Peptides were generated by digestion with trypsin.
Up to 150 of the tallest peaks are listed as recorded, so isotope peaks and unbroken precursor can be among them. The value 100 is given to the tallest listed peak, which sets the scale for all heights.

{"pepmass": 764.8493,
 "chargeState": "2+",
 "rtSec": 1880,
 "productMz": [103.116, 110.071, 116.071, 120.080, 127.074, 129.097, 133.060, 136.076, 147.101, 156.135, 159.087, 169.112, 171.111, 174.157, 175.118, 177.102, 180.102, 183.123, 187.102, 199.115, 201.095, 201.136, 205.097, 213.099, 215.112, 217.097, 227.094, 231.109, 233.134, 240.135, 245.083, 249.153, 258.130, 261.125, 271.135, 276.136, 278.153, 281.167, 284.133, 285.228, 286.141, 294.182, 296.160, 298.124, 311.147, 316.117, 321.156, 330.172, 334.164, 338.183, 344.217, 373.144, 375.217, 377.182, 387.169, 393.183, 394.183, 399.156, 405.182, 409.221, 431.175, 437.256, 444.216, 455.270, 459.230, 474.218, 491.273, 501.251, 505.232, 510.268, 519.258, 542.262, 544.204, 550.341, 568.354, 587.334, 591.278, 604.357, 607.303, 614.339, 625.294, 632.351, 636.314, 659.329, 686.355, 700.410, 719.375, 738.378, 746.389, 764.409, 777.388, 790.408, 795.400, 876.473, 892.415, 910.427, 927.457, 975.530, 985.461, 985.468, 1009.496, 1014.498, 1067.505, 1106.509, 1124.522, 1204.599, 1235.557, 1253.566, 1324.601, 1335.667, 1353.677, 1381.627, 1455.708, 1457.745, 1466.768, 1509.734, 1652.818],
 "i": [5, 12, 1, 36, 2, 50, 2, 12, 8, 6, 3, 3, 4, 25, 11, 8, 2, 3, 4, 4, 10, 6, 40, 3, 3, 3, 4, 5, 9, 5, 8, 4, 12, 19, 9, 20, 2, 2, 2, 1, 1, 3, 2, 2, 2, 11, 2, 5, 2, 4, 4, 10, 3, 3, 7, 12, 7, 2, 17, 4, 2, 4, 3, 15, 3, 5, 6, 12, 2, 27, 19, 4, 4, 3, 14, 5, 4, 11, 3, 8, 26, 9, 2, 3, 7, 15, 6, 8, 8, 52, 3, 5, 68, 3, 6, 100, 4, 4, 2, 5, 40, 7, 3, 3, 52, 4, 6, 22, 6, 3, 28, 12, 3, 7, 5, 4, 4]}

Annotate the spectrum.
910.427 [y8], 795.400 [y7], 1124.522 [y10], 205.097 [b2], 1009.496 [y9], 120.080 [immonium F], 510.268 [y4], 625.294 [y5], 1253.566 [y11], 276.136 [b3], 405.182 [b4], 136.076 [immonium Y], 1381.627 [y13], 316.117 [int. AED], 175.118 [y1], 738.378 [y6], 177.102 [a2], 387.169 [b4-H2O], 1235.557 [y11-H2O], 1324.601 [y12], 892.415 [y8-H2O], 338.183 [y2], 409.221 [y3], 1106.509 [y10-H2O], 377.182 [a4], 777.388 [y7-H2O], 321.156 [y2-NH3], 286.141 [int. DGI]

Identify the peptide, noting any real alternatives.
FGAEDVDGIDTAYR (confidence 0.99)

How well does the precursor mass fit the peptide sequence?
Error in ppm: -0.1 (calculated m/z 764.8494).